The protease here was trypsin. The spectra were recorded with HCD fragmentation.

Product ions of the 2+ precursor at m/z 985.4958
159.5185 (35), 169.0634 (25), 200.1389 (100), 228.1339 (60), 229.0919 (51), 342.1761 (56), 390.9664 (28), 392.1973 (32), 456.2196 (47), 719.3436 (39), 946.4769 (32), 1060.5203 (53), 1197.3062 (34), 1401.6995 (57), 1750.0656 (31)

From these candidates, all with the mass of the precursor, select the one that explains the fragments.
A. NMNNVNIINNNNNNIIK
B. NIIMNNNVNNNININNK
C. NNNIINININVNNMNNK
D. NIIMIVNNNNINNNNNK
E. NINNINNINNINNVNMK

Pick E, NINNINNINNINNVNMK.

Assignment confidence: 99%
Fragment annotation: a2 at 200.1389; b2 at 228.1339; int NN at 229.0919; b3 at 342.1761; y3 at 392.1973; b4 at 456.2196; y6 at 719.3436; y8 at 946.4769; y9 at 1060.5203; y12 at 1401.6995